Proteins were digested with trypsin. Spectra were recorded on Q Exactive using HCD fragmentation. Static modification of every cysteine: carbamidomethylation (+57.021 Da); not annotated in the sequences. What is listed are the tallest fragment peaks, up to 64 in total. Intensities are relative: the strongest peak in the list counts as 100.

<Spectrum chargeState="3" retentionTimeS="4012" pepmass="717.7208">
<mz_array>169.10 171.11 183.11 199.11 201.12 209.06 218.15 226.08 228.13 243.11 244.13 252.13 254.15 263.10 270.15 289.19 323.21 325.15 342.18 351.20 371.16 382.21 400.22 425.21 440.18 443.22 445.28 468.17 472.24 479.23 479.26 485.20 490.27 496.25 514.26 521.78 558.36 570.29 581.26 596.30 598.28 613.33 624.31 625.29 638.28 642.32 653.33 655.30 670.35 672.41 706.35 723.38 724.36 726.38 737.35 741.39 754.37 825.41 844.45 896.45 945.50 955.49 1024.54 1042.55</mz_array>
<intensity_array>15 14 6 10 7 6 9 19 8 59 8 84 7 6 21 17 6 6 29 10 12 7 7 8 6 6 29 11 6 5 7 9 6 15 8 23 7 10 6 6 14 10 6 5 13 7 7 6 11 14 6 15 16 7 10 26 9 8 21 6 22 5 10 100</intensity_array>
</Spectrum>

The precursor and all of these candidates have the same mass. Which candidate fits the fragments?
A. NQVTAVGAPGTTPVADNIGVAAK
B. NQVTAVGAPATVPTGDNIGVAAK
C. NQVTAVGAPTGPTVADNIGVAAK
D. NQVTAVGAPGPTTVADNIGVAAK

Final answer: B, NQVTAVGAPATVPTGDNIGVAAK. b and y ions matched in the spectrum: 12 for A, 16 for B, 12 for C and 12 for D.

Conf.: firm, 99%
Fragment matches:
int(AP) 169.10
int(AV) 171.11
int(PT) 199.11
y2-NH3 201.12
y2 218.15
b2-NH3 226.08
int(QV) 228.13
b2 243.11
int(PAT-H2O) 252.13
int(PAT) 270.15
y3 289.19
b3-NH3 325.15
b3 342.18
int(PTGD) 371.16
int(QVTA) 400.22
b4-H2O 425.21
b4 443.22
y5 445.28
int(PTGDN) 485.20
b5-H2O 496.25
b5 514.26
y11++ 521.78
y6 558.36
b6-NH3 596.30
int(PTGDNI) 598.28
b6 613.33
b7-NH3 653.33
b7 670.35
y7 672.41
b8-H2O 723.38
b8-NH3 724.36
b8 741.39
y9 844.45
y10 945.50
y11-H2O 1024.54
y11 1042.55